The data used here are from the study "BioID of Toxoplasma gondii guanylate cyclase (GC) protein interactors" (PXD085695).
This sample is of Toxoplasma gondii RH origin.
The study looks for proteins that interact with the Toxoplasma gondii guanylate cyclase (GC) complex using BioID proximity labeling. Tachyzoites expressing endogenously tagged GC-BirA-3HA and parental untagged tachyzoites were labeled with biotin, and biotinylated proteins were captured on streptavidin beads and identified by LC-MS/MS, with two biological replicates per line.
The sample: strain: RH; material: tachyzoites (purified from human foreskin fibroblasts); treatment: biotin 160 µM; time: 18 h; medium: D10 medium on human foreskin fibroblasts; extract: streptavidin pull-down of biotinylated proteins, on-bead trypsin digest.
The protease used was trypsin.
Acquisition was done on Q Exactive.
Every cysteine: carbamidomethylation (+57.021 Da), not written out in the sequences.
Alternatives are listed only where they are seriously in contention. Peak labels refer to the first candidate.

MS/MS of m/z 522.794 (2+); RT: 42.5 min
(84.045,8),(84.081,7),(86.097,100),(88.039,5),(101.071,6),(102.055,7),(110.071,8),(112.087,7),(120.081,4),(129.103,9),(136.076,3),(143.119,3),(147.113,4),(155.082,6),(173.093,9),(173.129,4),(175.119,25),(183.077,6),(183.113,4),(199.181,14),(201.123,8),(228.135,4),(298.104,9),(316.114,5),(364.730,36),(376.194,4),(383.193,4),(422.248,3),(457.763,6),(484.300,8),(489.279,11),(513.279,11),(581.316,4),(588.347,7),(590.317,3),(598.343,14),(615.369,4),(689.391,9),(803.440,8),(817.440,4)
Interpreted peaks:
175.119	y1 +R
376.194	y3 +NS
489.279	y4 +L
588.347	y5 +V
689.391	y6 +T
803.440	y7 +N
101.071	a2
173.129	internal TV-CO
183.113	internal TV-H2O
201.123	internal TV
228.135	internal IN
86.097	L/I immonium
112.087	R-NH3 immonium
Suggested sequence: AGINTVLNSR (firm, 99%)
Matched intensity: 49%
Residues whose order the peaks leave open: A1-I3, N8-S9